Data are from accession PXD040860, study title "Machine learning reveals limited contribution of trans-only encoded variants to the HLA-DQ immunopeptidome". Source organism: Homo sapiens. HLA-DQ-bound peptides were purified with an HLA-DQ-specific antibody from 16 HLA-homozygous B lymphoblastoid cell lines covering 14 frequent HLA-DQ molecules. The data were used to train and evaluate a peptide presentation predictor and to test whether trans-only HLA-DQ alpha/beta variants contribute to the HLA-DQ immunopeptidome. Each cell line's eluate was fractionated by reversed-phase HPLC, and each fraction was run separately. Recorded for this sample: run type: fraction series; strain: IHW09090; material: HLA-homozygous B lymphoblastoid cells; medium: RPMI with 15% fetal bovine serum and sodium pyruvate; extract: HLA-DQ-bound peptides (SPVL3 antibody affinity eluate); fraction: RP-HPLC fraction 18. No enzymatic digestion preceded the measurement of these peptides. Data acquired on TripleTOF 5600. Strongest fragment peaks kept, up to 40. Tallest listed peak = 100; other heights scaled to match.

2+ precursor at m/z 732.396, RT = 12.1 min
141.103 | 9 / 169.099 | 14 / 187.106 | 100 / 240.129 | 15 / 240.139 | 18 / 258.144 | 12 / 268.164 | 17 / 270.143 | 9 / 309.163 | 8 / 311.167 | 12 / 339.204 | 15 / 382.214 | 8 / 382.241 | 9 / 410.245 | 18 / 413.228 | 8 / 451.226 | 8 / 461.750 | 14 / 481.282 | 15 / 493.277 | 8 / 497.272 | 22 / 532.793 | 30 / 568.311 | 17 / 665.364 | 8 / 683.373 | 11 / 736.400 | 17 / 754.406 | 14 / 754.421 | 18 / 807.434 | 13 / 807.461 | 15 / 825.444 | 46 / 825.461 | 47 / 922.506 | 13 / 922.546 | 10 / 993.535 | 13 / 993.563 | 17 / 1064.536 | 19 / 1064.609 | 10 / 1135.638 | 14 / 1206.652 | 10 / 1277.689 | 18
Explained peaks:
- y2 +PA, 187.106
- y3 +A, 258.144
- b2 +AP, 169.099
- b3 +V, 268.164
- b4 +A, 339.204
- b5 +A, 410.245
- b6 +A, 481.282
- b8 +TT, 683.373
- b9 +A, 754.406
- b10 +A, 825.444
- b11 +P, 922.506
- b12 +A, 993.535
- b15 +AAA, 1206.652
- b16 +A, 1277.689
- b8-H2O, 665.364
- b9-H2O, 736.400
- b10-H2O, 807.434
- a2, 141.103
Putative peptide: APVAAATTAAPAAAAAPA, 99%
Modified residues: none | Intensity explained: 52% | Source protein: Large ribosomal subunit protein uL10 (RPLP0, P05388) | Location: 279-296 | Organism: Homo sapiens | Order not fixed by the main ion series: A1-P2, P17-A18